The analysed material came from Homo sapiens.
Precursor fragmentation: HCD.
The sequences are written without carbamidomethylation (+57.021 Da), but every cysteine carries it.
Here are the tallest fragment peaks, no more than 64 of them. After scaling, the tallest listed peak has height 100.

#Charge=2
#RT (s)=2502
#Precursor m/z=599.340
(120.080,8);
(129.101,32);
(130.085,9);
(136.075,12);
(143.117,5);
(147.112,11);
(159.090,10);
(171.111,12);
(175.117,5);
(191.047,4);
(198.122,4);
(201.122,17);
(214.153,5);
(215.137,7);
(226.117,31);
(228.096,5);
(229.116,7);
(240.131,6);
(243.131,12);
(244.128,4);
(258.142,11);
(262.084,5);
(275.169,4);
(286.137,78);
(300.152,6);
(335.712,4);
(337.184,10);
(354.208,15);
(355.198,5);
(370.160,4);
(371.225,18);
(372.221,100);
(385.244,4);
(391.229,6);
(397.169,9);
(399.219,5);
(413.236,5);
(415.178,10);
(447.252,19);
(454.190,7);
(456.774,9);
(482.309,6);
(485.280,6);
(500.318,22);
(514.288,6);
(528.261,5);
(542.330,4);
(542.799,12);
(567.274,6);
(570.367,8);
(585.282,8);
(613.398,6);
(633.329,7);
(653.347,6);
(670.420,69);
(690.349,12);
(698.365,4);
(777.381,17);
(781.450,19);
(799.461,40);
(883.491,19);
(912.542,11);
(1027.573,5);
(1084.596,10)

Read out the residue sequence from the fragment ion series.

For precursor m/z 599.340 and charge 2+: neutral mass 1196.665 Da.

y ions in order from the C-terminus, measured from water plus a proton (19.018):
y1 147.112: +128.094 = K
y2 275.169: +128.057 = Q
y3 372.221: +97.052 = P
y4 500.318: +128.097 = K
y5 613.398: +113.080 = L/I
y6 670.420: +57.022 = G
y7 799.461: +129.041 = E
y8 912.542: +113.081 = L/I
y9 1027.573: +115.031 = D
y10 1084.596: +57.023 = G
Whole peptide (MH+) minus the last y ion: 113.08 = L/I

b-ion ladder, read starting at the N-terminus, from a single proton (1.007):
b2 171.111: +170.104 = possibly A + V, or G + L/I (order not shown)
b3 286.137: +115.026 = D
b4 399.219: +113.082 = L/I
b5 528.261: +129.042 = E
b6 585.282: +57.021 = G
b7 698.365: +113.083 = L/I

The matching sequence is LGDLEGLKPQK, which has a calculated mass of 1196.676 Da. Caveat: nothing in these steps tells L from I.

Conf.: 99%
Annotation: 129.10 [y1-H2O] | 130.09 [y1-NH3] | 143.12 [a2] | 147.11 [y1] | 171.11 [b2] | 198.12 [internal PQ-CO] | 201.12 [internal DL-CO] | 215.14 [internal LE-CO] | 226.12 [internal PQ] | 229.12 [internal DL] | 243.13 [internal LE] | 258.14 [a3] | 275.17 [y2] | 286.14 [b3] | 300.15 [internal LEG] | 335.71 [y6(2+)] | 354.21 [y3-H2O] | 355.20 [y3-NH3] | 371.23 [a4] | 372.22 [y3] | 391.23 [y7-H2O(2+)] | 399.22 [b4] | 413.24 [internal LEGL] | 415.18 [internal GDLE] | 456.77 [y8(2+)] | 500.32 [y4] | 514.29 [y9(2+)] | 528.26 [b5] | 542.80 [y10(2+)] | 567.27 [b6-H2O] | 585.28 [b6] | 613.40 [y5] | 670.42 [y6] | 698.37 [b7] | 781.45 [y7-H2O] | 799.46 [y7] | 912.54 [y8] | 1027.57 [y9] | 1084.60 [y10]